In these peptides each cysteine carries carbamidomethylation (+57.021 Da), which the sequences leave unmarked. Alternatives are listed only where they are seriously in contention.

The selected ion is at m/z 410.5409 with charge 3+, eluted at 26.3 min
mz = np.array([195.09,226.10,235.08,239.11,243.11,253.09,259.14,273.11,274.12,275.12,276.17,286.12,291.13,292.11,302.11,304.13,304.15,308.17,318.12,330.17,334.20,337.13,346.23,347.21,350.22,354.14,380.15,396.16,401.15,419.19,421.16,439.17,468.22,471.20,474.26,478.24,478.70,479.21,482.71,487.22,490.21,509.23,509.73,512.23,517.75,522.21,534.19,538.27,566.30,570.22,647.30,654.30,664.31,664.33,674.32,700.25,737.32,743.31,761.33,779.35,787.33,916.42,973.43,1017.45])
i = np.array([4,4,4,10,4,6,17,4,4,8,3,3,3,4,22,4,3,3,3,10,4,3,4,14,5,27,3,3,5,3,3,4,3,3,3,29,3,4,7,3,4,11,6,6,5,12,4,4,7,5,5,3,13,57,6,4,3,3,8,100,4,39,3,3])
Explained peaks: 276.17 y2 | 347.21 y3 | 478.24 y4 | 664.33 y5 | 779.35 y6 | 916.42 y7 | 1017.45 y8 | 509.23 y8^2 | 566.30 b5 | 259.14 y2-NH3 | 330.17 y3-NH3 | 647.30 y5-NH3 | 239.11 int(TH) | 253.09 int(HD) | 274.12 int(DW-CO) | 302.11 int(DW) | 354.14 int(THD) | 439.17 int(HDW) | 490.21 int(WMAT) | 570.22 int(HDWM)
Peptide: VITHDWMATR (confidence 0.99)
Calculated mass: 1228.6023 Da | Mass error: -1.1 ppm | Share of listed intensity explained: 66% | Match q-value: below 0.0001 | Source protein: Dihydroorotase (CCNA_00392, A0A0H3C5S1) | Residues the ladder does not order: V1-I2, T9-R10

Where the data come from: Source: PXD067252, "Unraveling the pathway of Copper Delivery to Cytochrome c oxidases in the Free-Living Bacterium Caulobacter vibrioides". The sample was obtained from Caulobacter vibrioides NA1000. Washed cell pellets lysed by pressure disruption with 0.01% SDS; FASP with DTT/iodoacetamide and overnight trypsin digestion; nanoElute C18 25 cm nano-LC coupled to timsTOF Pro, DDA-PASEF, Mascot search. Experimental condition: strain: NA1000; material: whole cells. The protease here was trypsin. Mass spectrometer used: timsTOF Pro.